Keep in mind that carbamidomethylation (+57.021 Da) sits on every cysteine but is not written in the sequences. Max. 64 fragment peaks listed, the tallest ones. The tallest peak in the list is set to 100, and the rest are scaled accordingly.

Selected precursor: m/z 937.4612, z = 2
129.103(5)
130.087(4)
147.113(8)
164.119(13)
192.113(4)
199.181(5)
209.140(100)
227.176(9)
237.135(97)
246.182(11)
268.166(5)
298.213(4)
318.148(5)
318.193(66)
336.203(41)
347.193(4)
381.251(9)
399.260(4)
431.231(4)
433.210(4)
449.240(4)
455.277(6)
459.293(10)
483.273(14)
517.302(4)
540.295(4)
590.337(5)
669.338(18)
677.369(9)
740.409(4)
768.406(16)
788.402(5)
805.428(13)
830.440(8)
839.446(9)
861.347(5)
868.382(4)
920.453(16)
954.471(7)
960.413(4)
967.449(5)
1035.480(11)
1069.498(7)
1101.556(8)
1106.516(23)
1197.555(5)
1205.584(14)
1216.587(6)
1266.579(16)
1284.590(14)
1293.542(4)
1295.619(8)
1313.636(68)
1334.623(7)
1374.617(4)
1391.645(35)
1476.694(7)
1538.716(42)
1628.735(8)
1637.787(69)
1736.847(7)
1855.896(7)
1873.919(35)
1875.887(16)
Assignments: 147.113 is y1, 246.182 is y2, 459.293 is y4, 590.337 is y5, 677.369 is y6, 805.428 is y7, 920.453 is y8, 1035.480 is y9, 1106.516 is y10, 1205.584 is y11, 1334.623 is y12, 1391.645 is y13, 1538.716 is y14, 1637.787 is y15, 1736.847 is y16, 237.135 is b2, 336.203 is b3, 483.273 is b4, 540.295 is b5, 669.338 is b6, 768.406 is b7, 839.446 is b8, 954.471 is b9, 1069.498 is b10, 1197.555 is b11, 1284.590 is b12, 1628.735 is b15, 129.103 is y1-H2O, 130.087 is y1-NH3, 788.402 is y7-NH3, 1374.617 is y13-NH3, 318.193 is b3-H2O, 1266.579 is b12-H2O, 209.140 is a2, 455.277 is a4, 740.409 is a7, 1873.919 is precursor, 433.210 is internal VFGE
Peptide: HVVFGEVADDQSMNVVK (confidence 0.99)
Backbone bonds with an ion: 15 of 16
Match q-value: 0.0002
Protein: Peptidyl-prolyl cis-trans isomerase (SMACR_01404, A0A8S8ZUD7)
Position in protein: 181-197
Species: Sordaria macrospora
Precursor neutral mass: 1872.908 Da

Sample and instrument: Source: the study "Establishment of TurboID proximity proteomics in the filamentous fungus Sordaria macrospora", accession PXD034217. Sample origin: Sordaria macrospora. Sample conditions: material: mycelium; medium: Sordaria Westergaard's medium with 50 nM biotin and 40 mg/L arginine; time: 4 days growth; treatment: biotin boost 10 µM, 30 min; extract: biotin affinity purification (Strep-Tactin). Proteins were subjected to digestion with trypsin. Acquisition instrument: Q Exactive HF. These are deconvoluted peaks, so an ion of higher charge, the precursor included, can appear at its 1+ m/z.